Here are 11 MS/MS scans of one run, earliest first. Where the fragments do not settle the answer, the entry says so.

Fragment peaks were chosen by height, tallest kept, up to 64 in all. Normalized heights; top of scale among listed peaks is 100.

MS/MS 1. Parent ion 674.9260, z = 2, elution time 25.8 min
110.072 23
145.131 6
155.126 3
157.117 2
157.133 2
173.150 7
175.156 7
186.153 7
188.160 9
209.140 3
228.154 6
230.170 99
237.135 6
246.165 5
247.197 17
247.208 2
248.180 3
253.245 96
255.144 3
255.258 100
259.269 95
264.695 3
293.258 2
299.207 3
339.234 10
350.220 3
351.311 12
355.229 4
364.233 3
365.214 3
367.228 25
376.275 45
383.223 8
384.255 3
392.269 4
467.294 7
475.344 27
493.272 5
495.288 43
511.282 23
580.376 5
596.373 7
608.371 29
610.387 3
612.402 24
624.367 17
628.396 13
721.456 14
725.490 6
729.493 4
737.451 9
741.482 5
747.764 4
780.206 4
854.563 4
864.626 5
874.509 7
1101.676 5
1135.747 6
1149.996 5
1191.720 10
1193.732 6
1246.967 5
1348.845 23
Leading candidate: [TMT6plex]-HQIIH[Oxidation]VK[TMT6plex]
Certainty: more likely than not, 75%
Not ruled out: something unlisted (less likely, 25%)
Ion assignments:
| m/z | ion |
|---|---|
| 376.275 | y1 |
| 475.344 | y2 |
| 628.396 | y3 |
| 741.482 | y4 |
| 854.563 | y5 |
| 367.228 | b1 |
| 495.288 | b2 |
| 608.371 | b3 |
| 721.456 | b4 |
| 874.509 | b5 |
| 610.387 | y3-H2O |
| 339.234 | a1 |
| 467.294 | a2 |
| 580.376 | a3 |
| 1348.845 | prec |
| 110.072 | immonium H |
| 230.170 | whole tag |

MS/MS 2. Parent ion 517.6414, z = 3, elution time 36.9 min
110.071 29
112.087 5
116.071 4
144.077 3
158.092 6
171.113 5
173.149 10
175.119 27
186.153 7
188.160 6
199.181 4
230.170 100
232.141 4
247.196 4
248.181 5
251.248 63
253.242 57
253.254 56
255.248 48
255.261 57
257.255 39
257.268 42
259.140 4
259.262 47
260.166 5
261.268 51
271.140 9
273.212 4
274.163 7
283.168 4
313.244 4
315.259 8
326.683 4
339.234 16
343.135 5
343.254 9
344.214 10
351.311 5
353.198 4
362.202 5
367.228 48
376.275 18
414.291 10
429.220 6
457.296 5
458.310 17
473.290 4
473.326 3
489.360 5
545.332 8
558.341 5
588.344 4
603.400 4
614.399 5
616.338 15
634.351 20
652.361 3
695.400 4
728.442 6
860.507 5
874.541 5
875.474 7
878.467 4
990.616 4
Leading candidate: [TMT6plex]-HPTSAVNGVLIGR selected as M+1
Certainty: almost certain, 99%
Modified residues: a TMT 6/10/11-plex tag on the N-terminus | Formula: C65[13C]4H117N20[15N]O19 | Intensity explained: 32% | Bonds covered: 9 of 12 | Order not shown by the fragments: P2-T3, G8-V9
Ion assignments:
| m/z | ion |
|---|---|
| 175.119 | y1 |
| 232.141 | y2 |
| 458.310 | y4 |
| 614.399 | y6 |
| 728.442 | y7 |
| 367.228 | b1 |
| 283.168 | b3++ |
| 652.361 | b4 |
| 326.683 | b4++ |
| 362.202 | b5++ |
| 158.092 | y1-NH3 |
| 274.163 | b3-H2O++ |
| 634.351 | b4-H2O |
| 353.198 | b5-H2O++ |
| 339.234 | a1 |
| 271.140 | internal VNG |
| 110.071 | immonium H |
| 112.087 | immonium R-NH3 |
| 230.170 | whole tag |

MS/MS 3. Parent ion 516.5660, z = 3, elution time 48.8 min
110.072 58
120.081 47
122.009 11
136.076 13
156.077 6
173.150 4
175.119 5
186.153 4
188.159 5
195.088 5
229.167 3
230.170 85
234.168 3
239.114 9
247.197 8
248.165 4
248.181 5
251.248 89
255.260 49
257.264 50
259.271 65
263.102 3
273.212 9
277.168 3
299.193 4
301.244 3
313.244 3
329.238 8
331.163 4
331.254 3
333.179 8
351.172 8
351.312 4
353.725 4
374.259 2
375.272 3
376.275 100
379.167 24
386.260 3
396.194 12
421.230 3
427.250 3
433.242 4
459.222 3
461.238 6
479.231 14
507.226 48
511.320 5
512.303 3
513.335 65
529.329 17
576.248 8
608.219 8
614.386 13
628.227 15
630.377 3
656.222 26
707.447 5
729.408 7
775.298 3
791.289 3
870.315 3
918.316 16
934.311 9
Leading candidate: [+229.1629]-C[+45.9877]QC[+45.9877]FDTH[+15.9949]K[+229.1629]
Certainty: less likely, 35%
Not ruled out: something unlisted (more likely than not, 65%)
Ion assignments:
| m/z | ion |
|---|---|
| 376.275 | y1 |
| 529.329 | y2 |
| 630.377 | y3 |
| 379.167 | b1 |
| 507.226 | b2 |
| 656.222 | b3 |
| 918.316 | b5 |
| 511.320 | y2-H2O |
| 512.303 | y2-NH3 |
| 351.172 | a1 |
| 479.231 | a2 |
| 628.227 | a3 |
| 110.072 | immonium H |
| 120.081 | immonium F |
| 230.170 | whole tag |

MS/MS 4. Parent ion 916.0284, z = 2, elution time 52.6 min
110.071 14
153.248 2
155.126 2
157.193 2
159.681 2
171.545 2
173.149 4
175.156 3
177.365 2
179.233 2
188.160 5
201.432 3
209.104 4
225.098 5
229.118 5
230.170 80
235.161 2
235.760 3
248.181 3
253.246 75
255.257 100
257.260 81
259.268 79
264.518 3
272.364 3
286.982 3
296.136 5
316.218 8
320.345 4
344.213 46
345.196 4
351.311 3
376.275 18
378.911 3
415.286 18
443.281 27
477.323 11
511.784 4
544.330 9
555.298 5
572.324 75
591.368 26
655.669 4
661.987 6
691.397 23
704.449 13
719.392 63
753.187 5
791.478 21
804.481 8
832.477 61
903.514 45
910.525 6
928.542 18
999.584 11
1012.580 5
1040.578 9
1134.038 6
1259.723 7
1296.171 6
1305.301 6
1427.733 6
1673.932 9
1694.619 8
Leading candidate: [TMT6plex]-NVEFLAHSLNTK[TMT6plex]
Certainty: almost certain, 99%
Modified residues: a TMT 6/10/11-plex tag on the N-terminus and a TMT 6/10/11-plex tag on K12 | Formula: C77[13C]8H137N19[15N]2O23 | Intensity explained: 59% | Bonds covered: 11 of 11 | Order not shown by the fragments: none
Ion assignments:
| m/z | ion |
|---|---|
| 376.275 | y1 |
| 477.323 | y2 |
| 591.368 | y3 |
| 704.449 | y4 |
| 791.478 | y5 |
| 928.542 | y6 |
| 999.584 | y7 |
| 1259.723 | y9 |
| 344.213 | b1 |
| 443.281 | b2 |
| 572.324 | b3 |
| 719.392 | b4 |
| 832.477 | b5 |
| 903.514 | b6 |
| 1040.578 | b7 |
| 910.525 | y6-H2O |
| 555.298 | b3-NH3 |
| 511.784 | b7-H2O++ |
| 316.218 | a1 |
| 415.286 | a2 |
| 544.330 | a3 |
| 691.397 | a4 |
| 804.481 | a5 |
| 1012.580 | a7 |
| 209.104 | internal AH |
| 225.098 | internal HS |
| 229.118 | internal VE |
| 296.136 | internal AHS |
| 110.071 | immonium H |
| 230.170 | whole tag |

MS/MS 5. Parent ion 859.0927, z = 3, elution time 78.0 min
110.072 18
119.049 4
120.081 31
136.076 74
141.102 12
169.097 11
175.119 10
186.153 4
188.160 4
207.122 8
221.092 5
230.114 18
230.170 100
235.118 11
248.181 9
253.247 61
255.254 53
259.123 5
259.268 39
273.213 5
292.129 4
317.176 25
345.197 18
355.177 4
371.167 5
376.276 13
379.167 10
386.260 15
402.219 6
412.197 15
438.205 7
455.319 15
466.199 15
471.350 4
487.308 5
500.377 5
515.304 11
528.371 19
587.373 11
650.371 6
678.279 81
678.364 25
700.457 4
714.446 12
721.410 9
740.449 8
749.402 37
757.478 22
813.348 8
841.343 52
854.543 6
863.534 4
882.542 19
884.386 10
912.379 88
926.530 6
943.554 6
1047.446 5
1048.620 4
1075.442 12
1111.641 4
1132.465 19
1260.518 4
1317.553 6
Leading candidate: [+229.1629]-C[+45.9877]SPDYAYGAGGFPAWGIK[+229.1629]PN
Certainty: highly likely, 90%
Ion assignments:
| m/z | ion |
|---|---|
| 230.114 | y2 |
| 587.373 | y3 |
| 700.457 | y4 |
| 757.478 | y5 |
| 943.554 | y6 |
| 1111.641 | y8 |
| 379.167 | b1 |
| 466.199 | b2 |
| 678.279 | b4 |
| 841.343 | b5 |
| 912.379 | b6 |
| 1075.442 | b7 |
| 1132.465 | b8 |
| 1260.518 | b10 |
| 1317.553 | b11 |
| 740.449 | y5-NH3 |
| 926.530 | y6-NH3 |
| 678.364 | y11-NH3++ |
| 438.205 | a2 |
| 813.348 | a5 |
| 884.386 | a6 |
| 1047.446 | a7 |
| 141.102 | internal PA-CO |
| 169.097 | internal PA |
| 221.092 | internal YG |
| 292.129 | internal AYG |
| 355.177 | internal PAW |
| 412.197 | internal PAWG |
| 455.319 | internal K[+229.1629]P |
| 471.350 | internal IK[+229.1629] |
| 528.371 | internal GIK[+229.1629] |
| 714.446 | internal WGIK[+229.1629] |
| 882.542 | internal PAWGIK[+229.1629] |
| 120.081 | immonium F |
| 136.076 | immonium Y |
| 230.170 | whole tag |

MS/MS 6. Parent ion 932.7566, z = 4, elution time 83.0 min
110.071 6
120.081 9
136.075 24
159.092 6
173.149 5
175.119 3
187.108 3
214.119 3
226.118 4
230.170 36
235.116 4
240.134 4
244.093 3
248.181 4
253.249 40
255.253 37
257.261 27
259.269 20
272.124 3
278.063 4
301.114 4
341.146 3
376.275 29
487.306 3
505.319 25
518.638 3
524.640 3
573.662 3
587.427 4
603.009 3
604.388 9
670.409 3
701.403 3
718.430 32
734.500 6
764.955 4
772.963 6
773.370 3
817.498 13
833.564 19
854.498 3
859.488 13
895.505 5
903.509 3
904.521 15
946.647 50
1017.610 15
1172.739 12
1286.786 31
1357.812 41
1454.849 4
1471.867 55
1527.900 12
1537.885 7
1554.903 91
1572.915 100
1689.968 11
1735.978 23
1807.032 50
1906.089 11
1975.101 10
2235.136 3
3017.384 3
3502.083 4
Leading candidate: [+229.1629]-K[+229.1629]FVLPENANTYAVSAVC[+45.9877]QDGVLSVNVEK[+229.1629]
Certainty: about even, 40%
Not ruled out: something unlisted (about even, 60%)
Ion assignments:
| m/z | ion |
|---|---|
| 376.275 | y1 |
| 505.319 | y2 |
| 604.388 | y3 |
| 718.430 | y4 |
| 817.498 | y5 |
| 904.521 | y6 |
| 1017.610 | y7 |
| 587.427 | b1 |
| 734.500 | b2 |
| 833.564 | b3 |
| 946.647 | b4 |
| 1172.739 | b6 |
| 1286.786 | b7 |
| 1357.812 | b8 |
| 1471.867 | b9 |
| 1572.915 | b10 |
| 1735.978 | b11 |
| 1906.089 | b13 |
| 487.306 | y2-H2O |
| 701.403 | y4-NH3 |
| 670.409 | b8-H2O++ |
| 1454.849 | b9-NH3 |
| 1554.903 | b10-H2O |
| 859.488 | b11-H2O++ |
| 895.505 | b12-NH3++ |
| 1975.101 | b14-H2O |
| 187.108 | internal VS |
| 214.119 | internal VN |
| 244.093 | internal EN |
| 272.124 | internal DGV |
| 278.063 | internal C[+45.9877]Q |
| 301.114 | internal QDG |
| 341.146 | internal PEN |
| 120.081 | immonium F |
| 136.075 | immonium Y |
| 230.170 | whole tag |

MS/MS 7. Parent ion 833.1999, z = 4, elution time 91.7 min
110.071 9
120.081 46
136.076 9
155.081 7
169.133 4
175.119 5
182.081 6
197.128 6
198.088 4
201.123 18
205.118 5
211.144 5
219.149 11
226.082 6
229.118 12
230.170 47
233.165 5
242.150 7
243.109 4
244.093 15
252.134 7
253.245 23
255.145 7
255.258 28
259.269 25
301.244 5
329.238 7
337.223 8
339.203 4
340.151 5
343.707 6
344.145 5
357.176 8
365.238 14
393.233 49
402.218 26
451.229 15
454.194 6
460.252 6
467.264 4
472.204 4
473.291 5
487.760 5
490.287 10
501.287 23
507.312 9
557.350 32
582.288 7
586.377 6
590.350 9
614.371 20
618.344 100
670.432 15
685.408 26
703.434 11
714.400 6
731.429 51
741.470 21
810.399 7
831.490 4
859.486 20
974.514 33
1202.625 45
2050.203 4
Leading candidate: [+229.1629]-YPQLQDLDILVSC[+45.9877]VEINK[+229.1629]GALM[+15.9949]LPH
Certainty: more likely than not, 80%
Not ruled out: [+229.1629]-YPQLQDLDILVSC[+45.9877]VEINK[+229.1629]GALMLP[+15.9949]H (less likely, 5%); something unlisted (less likely, 15%)
The fragments leave the site open.
Ion assignments (best match):
| m/z | ion |
|---|---|
| 393.233 | b1 |
| 490.287 | b2 |
| 618.344 | b3 |
| 731.429 | b4 |
| 859.486 | b5 |
| 974.514 | b6 |
| 1202.625 | b8 |
| 714.400 | b4-NH3 |
| 365.238 | a1 |
| 590.350 | a3 |
| 703.434 | a4 |
| 831.490 | a5 |
| 242.150 | internal GAL |
| 339.203 | internal PQL |
| 344.145 | internal DLD |
| 357.176 | internal LQD |
| 467.264 | internal PQLQ |
| 472.204 | internal QDLD |
| 582.288 | internal PQLQD |
| 110.071 | immonium H |
| 136.076 | immonium Y |
| 230.170 | whole tag |

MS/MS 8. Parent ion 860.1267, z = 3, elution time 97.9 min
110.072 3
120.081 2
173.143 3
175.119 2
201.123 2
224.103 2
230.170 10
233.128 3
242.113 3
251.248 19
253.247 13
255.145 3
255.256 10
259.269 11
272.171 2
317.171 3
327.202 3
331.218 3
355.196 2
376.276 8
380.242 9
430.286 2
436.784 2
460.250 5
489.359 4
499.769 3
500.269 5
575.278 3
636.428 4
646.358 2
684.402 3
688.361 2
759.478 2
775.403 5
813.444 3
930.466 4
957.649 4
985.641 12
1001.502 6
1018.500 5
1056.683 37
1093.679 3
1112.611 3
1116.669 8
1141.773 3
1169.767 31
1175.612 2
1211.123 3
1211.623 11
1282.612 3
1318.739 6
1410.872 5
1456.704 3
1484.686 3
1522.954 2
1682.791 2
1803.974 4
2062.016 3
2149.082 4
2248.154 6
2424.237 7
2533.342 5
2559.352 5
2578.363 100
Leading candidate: [TMT6plex]-TVSEEWGIEAMPTFLFLK[TMT6plex] + a sodium ion in place of a proton (+21.982 Da) (site open)
Certainty: about even, 40%
Not ruled out: something unlisted (about even, 60%)
Ion assignments:
| m/z | ion |
|---|---|
| 376.276 | y1 |
| 489.359 | y2 |
| 636.428 | y3 |
| 1803.974 | y13 |
| 2149.082 | y16 |
| 2248.154 | y17 |
| 331.218 | b1 |
| 430.286 | b2 |
| 646.358 | b4 |
| 775.403 | b5 |
| 1018.500 | b7 |
| 1282.612 | b9 |
| 1484.686 | b11 |
| 1682.791 | b13 |
| 2578.363 | prec |
| 120.081 | immonium F |
| 230.170 | whole tag |

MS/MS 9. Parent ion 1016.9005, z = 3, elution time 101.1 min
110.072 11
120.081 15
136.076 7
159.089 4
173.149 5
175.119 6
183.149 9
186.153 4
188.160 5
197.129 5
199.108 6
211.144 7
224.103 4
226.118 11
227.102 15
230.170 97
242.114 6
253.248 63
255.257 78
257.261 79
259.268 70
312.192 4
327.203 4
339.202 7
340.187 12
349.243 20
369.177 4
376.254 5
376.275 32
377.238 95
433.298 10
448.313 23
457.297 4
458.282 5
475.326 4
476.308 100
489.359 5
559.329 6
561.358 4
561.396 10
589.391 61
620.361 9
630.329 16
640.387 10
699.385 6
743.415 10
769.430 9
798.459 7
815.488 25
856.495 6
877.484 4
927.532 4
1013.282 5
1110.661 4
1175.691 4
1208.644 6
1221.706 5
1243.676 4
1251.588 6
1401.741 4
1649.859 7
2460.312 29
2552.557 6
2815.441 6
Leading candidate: [TMT6plex]-FVIPEISTGIIFTGTPIEIEYTK[TMT6plex] with a sodium ion in place of a proton (+21.982 Da); the site is not settled
Certainty: about even, 40%
Not ruled out: something unlisted (about even, 60%)
Ion assignments:
| m/z | ion |
|---|---|
| 376.275 | y1 |
| 640.387 | y3 |
| 769.430 | y4 |
| 1243.676 | y8 |
| 1401.741 | y10 |
| 1649.859 | y12 |
| 2460.312 | y20 |
| 377.238 | b1 |
| 476.308 | b2 |
| 589.391 | b3 |
| 815.488 | b5 |
| 349.243 | a1 |
| 448.313 | a2 |
| 561.396 | a3 |
| 183.149 | internal IP-CO |
| 199.108 | internal TP |
| 211.144 | internal IP |
| 227.102 | internal PE |
| 312.192 | internal TPI |
| 340.187 | internal IPE |
| 120.081 | immonium F |
| 136.076 | immonium Y |
| 230.170 | whole tag |

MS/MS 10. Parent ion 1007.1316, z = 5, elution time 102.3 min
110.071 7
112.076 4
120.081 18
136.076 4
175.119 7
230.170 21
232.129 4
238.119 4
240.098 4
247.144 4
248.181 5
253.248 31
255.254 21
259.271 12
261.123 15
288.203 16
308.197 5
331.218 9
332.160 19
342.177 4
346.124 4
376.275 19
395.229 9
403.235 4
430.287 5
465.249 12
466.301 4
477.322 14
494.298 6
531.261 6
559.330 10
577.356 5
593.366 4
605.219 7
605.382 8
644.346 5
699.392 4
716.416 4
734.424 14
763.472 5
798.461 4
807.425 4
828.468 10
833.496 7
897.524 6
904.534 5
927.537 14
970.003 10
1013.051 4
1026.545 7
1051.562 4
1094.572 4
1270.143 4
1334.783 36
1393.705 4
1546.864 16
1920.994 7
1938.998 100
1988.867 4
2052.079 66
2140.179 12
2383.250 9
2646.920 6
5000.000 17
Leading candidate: [+229.1629]-TVFGGQASK[+229.1629]PDYNDIPYAVFC[+45.9877]IPPLSVVGLSEEQAVEQTK[+229.1629] selected as M+1
Certainty: highly likely, 90%
Ion assignments:
| m/z | ion |
|---|---|
| 376.275 | y1 |
| 477.322 | y2 |
| 605.382 | y3 |
| 734.424 | y4 |
| 833.496 | y5 |
| 904.534 | y6 |
| 2140.179 | y18 |
| 331.218 | b1 |
| 430.287 | b2 |
| 577.356 | b3 |
| 1334.783 | b9 |
| 716.416 | b10++ |
| 1546.864 | b11 |
| 1938.998 | b14 |
| 970.003 | b14++ |
| 2052.079 | b15 |
| 1026.545 | b15++ |
| 2383.250 | b18 |
| 1013.051 | y17-H2O++ |
| 1920.994 | b14-H2O |
| 247.144 | internal VF |
| 261.123 | internal PY |
| 308.197 | internal IPP |
| 332.160 | internal PYA |
| 346.124 | internal SEE |
| 395.229 | internal PPLS |
| 494.298 | internal PPLSV |
| 593.366 | internal PPLSVV |
| 605.219 | internal PDYND |
| 120.081 | immonium F |
| 136.076 | immonium Y |
| 230.170 | whole tag |

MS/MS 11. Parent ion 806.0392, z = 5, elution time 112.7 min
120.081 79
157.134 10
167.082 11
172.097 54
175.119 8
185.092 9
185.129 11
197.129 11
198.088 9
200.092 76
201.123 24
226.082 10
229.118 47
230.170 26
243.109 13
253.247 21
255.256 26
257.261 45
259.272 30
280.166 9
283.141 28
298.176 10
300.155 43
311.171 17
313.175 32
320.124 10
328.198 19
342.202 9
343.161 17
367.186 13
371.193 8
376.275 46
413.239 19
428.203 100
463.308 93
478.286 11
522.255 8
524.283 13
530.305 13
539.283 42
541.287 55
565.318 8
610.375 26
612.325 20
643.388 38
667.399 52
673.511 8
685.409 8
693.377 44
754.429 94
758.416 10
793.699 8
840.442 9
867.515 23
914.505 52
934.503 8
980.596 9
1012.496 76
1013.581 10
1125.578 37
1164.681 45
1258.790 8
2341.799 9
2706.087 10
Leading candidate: [TMT6plex]-FTSQFGDLIADLAIDATTTVGVDIGQGLRDVDIK[TMT6plex] selected as M+3
Certainty: about even, 50%
Not ruled out: [TMT6plex]-FTSQFGDLIADLAIDATTTVGVDIGQ[Deamidated]GLRDVDIK[TMT6plex] selected as M+2 (less likely, 10%); something unlisted (about even, 40%)
A deamidated peptide is hard to tell from a heavier isotope of the unmodified one.
Ion assignments (best match):
| m/z | ion |
|---|---|
| 376.275 | y1 |
| 478.286 | b2 |
| 565.318 | b3 |
| 693.377 | b4 |
| 840.442 | b5 |
| 1012.496 | b7 |
| 1125.578 | b8 |
| 120.081 | immonium F |
| 230.170 | whole tag |

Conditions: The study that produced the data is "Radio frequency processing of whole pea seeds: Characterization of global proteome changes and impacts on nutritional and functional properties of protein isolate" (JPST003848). Derived from Lathyrus oleraceus subsp. oleraceus. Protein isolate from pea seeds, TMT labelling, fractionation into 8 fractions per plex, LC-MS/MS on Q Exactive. The sample: material: seed protein isolate. Proteins were digested with trypsin. The instrument in this experiment was Q Exactive.